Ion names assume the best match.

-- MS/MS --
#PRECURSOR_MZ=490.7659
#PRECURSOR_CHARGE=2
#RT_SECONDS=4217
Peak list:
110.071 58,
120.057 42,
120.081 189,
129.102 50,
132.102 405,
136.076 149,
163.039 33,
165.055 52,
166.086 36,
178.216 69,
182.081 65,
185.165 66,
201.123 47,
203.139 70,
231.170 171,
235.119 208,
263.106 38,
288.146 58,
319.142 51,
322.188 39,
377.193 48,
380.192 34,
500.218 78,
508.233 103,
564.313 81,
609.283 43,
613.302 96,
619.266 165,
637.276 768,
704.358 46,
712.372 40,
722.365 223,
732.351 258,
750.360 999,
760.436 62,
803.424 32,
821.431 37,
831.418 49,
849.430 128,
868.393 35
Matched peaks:
132.102: y1
231.170: y2
235.119: b2
377.193: b4
508.233: b5
637.276: b6
319.142: b6++
750.360: b7
849.430: b8
288.146: b3-H2O
619.266: b6-H2O
732.351: b7-H2O
831.418: b8-H2O
609.283: a6
722.365: a7
821.431: a8
500.218: int. PAAME
613.302: int. PAAMEL
110.071: immonium H
Top hit: HPAAMELVL 99%
Theoretical neutral mass: 979.5161 Da; Error: +1.2 ppm; Source protein: Kinesin-like protein KIF13A (KIF13A, Q9H1H9); Protein's organism: Homo sapiens; Observed mass: 979.517 Da; Residues the ladder does not order: H1-P2

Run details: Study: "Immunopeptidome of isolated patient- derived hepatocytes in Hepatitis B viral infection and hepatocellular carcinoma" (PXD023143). Taxon: Homo sapiens. The peptides were measured without protease digestion. Spectra from Orbitrap Fusion Lumos, fragmentation method HCD.